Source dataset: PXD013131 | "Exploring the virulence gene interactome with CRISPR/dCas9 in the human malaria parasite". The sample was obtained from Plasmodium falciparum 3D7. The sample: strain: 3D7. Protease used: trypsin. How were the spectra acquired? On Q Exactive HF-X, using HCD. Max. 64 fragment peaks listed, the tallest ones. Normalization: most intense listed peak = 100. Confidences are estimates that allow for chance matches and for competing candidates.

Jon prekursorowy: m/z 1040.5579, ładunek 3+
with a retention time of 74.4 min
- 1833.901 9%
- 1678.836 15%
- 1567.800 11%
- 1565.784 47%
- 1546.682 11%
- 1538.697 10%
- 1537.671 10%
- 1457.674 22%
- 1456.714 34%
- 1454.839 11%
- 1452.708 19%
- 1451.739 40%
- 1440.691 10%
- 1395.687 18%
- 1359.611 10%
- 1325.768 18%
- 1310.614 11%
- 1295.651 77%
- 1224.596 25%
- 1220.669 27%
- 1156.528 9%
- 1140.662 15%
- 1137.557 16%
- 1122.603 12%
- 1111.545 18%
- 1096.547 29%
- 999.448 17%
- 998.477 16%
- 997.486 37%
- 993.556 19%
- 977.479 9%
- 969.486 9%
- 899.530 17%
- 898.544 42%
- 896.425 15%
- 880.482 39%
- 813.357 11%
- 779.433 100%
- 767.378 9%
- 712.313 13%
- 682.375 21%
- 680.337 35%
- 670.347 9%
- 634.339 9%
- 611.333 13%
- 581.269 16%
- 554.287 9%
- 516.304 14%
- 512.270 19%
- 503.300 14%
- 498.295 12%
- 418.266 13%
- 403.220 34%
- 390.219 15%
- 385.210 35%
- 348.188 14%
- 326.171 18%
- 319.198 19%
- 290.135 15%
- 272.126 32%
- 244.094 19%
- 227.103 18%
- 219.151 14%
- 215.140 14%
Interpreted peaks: y(3)+ 348.188, y(9)+ 898.544, y(11)+ 1140.662, y(13)+ 1325.768, y(14)+ 1454.839, y(25)++ 1220.669, b(2)+ 244.094, b(5)+ 581.269, b(6)+ 680.337, b(7)+ 767.378, b(14)+ 1310.614, b(19)-H2O+ 1833.901
Potential peptides: {"NEISHVSTGGGASLELLEGKELPGVLALSNK": 0.90}
Modifications: none
Chemical formula: C135H227N37O47
Theoretical neutral mass: 3118.6510 Da
Bond coverage: 10 of 30
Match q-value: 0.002
Species: Plasmodium falciparum
Observed mass: 3118.652 Da